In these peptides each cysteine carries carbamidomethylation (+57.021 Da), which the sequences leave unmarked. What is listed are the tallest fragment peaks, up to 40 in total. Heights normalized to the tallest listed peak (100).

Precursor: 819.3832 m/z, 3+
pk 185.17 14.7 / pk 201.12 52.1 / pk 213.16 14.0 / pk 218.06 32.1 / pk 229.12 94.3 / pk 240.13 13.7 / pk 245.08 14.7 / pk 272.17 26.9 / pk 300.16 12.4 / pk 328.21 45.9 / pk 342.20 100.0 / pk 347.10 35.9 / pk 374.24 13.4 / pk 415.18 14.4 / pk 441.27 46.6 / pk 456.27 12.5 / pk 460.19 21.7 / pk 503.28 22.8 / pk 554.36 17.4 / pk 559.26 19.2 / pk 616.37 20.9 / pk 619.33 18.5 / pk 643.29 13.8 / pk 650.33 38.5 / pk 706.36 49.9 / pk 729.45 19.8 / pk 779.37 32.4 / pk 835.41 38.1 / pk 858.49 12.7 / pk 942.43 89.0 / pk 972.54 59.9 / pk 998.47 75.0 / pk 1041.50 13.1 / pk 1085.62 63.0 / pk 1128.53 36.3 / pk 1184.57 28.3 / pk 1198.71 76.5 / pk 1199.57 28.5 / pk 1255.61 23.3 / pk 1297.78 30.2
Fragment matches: no assignments
Call: unassigned
Measured neutral mass: 2455.128 Da

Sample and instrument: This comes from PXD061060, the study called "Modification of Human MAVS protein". The sample originates from Homo sapiens. Conditions of this sample: strain: HEK293; material: immunoprecipitated MAVS protein gel band; genotype: MAVS overexpression (plasmid transfection); time: 24 h after transfection; extract: MAVS immunoprecipitation, in-gel trypsin digest. Enzyme used for proteolysis: trypsin. Instrument: Orbitrap Exploris 480, HCD.